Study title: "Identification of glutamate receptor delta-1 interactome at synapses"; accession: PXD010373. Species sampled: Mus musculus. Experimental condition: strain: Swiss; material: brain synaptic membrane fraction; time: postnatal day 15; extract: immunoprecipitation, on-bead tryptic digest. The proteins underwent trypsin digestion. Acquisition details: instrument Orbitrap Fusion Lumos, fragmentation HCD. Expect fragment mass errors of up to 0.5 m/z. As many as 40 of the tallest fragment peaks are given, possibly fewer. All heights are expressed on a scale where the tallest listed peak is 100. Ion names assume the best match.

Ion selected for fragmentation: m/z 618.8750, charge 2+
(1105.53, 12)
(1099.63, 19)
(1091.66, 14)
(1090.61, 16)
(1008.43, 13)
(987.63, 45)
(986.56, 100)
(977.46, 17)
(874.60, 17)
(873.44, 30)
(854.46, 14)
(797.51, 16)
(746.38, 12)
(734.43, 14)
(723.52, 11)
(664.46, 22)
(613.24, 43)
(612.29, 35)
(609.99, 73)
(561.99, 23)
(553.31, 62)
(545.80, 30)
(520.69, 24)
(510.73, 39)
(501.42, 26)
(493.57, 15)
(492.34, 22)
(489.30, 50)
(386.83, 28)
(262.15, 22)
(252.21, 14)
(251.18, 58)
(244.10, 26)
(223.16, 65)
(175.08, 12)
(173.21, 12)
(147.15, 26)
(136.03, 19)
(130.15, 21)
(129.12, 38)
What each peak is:
ion	m/z
y1+	147.15
y7++	386.83
y8+	873.44
y9+	986.56
y10+	1099.63
b2+	251.18
b9+	977.46
b9++	489.30
b10+	1090.61
b10++	545.80
y1-H2O+	129.12
a2+	223.16
prec-H2O++	609.99
y8+ 13C	874.60
y9+ 13C	987.63
b10+ 13C	1091.66
ID: HILTGREVAIK [almost certain, 99%]
PTMs: none
Calculated mass: 1235.7350 Da
Intensity explained: 54%
Bonds covered: 6 of 10
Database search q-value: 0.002
Residues whose order the peaks leave open: G5-A9